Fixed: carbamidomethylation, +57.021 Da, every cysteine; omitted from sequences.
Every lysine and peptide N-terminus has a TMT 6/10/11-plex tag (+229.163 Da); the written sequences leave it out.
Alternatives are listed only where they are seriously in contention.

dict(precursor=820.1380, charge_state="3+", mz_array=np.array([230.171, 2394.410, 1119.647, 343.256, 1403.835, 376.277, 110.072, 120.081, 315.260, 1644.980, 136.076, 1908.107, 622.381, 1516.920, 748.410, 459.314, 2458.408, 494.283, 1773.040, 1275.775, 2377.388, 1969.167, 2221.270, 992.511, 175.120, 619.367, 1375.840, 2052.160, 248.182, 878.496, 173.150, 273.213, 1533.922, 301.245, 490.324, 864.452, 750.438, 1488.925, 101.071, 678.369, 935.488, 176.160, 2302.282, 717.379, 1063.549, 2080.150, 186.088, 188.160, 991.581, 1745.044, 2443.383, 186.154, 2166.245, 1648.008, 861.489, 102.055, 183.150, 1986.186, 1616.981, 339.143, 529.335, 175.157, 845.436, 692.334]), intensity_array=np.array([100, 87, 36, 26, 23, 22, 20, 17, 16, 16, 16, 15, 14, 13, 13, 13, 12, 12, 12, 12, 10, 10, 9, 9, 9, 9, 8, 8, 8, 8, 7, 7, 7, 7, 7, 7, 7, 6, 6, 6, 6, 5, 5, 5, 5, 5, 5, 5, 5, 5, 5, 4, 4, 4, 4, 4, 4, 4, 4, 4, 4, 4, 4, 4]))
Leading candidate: LFEELGKQIQQYM(+15.99)K
Certainty: confident, 99%
Mass error: +0.5 ppm; Intensity explained: 59%; Protein's organism: Homo sapiens
Assigned peaks: 230.171: cleaved tag; 1119.647: y7-CH4SO; 343.256: b1; 1403.835: b8; 376.277: y1; 120.081: immonium F; 315.260: a1; 1644.980: b10; 136.076: immonium Y; 622.381: y3-CH4SO; 1516.920: b9; 748.410: b4; 459.314: y2-CH4SO; 2458.408: precursor; 1773.040: b11; 1275.775: b7; 619.367: b3; 1375.840: a8; 2052.160: y13-CH4SO; 878.496: y5-CH4SO; 1533.922: y9-CH4SO; 490.324: b2; 750.438: y4-CH4SO; 1488.925: a9; 101.071: immonium Q; 991.581: y6-CH4SO; 1745.044: a11; 861.489: b5; 102.055: immonium E; 1616.981: a10

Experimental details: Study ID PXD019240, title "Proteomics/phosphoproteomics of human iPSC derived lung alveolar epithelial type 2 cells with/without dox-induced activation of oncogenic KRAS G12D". The sample material stems from Homo sapiens. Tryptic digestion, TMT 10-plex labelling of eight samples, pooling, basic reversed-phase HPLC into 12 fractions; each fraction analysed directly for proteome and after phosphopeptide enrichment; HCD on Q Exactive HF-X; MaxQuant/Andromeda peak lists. Recorded for this sample: strain: iPSC line with NKX2-1 GFP and SFTPC tdTomato reporters; material: iPSC-derived alveolar epithelial type 2 cells; genotype: doxycycline-inducible KRAS G12D in AAVS1; extract: whole proteome; tmt mix: doxycycline vs vehicle. The peptides result from digestion with trypsin. Mass spectrometer used: Q Exactive HF-X. Charge deconvolution was applied to those fragments whose charge was readable.